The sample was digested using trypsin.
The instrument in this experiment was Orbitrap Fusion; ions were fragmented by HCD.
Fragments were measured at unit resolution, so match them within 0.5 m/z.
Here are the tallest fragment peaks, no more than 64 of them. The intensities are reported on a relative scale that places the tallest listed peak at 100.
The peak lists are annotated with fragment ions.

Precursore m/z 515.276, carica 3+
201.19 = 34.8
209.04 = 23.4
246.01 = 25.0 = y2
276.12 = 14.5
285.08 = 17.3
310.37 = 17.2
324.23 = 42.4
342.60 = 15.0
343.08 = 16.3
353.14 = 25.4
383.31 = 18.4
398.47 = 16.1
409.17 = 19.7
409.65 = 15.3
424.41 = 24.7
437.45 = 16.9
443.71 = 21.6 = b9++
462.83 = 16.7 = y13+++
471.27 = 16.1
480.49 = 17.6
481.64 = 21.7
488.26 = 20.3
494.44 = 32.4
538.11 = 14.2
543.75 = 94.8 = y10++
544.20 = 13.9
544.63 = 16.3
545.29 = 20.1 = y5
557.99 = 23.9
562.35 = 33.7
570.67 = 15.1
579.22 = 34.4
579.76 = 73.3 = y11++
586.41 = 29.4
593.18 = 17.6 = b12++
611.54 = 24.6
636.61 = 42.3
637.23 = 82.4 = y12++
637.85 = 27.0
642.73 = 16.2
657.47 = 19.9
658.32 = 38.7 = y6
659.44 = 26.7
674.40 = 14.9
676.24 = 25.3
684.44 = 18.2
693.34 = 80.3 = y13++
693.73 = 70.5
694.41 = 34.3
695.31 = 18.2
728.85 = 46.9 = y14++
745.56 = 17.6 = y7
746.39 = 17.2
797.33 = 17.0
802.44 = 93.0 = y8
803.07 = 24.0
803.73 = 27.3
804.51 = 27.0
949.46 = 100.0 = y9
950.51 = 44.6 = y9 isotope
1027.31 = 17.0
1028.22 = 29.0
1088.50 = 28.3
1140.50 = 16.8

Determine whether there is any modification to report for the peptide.
No modification to report.

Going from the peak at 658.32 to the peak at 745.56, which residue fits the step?
The observed gap, 87.24, agrees with the residue mass of serine (S), 87.03.

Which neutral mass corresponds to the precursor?
By the relation M = (m/z − 1.00728) × 3, M is 1542.806 Da.

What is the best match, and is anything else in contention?
SAIDAHFGSLEGLVK
Chance of being right: 0.99
Close rivals: -

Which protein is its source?
Superoxide dismutase [Mn] 1, mitochondrial (MSD1, O81235), residues 127 to 141 (other genes whose proteins hold it: 3).

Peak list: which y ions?
y2, y5, y6, y7, y8, y9, y10, y11, y12, y13 and y14.

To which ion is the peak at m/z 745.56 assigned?
That peak, m/z 745.56, is y7: the last 7 residues (SLEGLVK), charge 1+.